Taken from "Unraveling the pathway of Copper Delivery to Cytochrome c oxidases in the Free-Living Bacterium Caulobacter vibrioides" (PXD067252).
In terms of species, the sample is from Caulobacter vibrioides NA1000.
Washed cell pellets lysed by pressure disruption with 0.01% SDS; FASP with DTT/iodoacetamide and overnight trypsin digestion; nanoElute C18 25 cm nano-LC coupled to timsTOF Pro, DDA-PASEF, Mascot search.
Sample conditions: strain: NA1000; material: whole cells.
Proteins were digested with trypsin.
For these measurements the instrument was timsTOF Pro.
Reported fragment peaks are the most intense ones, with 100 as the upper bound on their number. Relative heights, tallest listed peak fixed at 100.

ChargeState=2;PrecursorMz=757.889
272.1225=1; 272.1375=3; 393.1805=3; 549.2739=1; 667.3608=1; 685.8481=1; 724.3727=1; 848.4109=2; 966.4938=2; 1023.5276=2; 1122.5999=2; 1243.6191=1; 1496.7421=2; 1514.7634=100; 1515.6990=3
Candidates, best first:
1) RDPGQLGLEGVMDK (confidence 90%)
Backbone bonds with an ion: 6 of 13
From protein: Zinc-dependent metalloprotease, MMP subfamily 2 (CCNA_03467, A0A0H3CF07)
Protein's organism: Caulobacter vibrioides
Explained peaks: 272.14 b2, 393.18 y3, 549.27 y5, 667.36 b6, 724.37 b7, 848.41 y8, 966.49 b9, 1023.53 b10, 1122.60 b11, 1243.62 y12, 1514.76 prec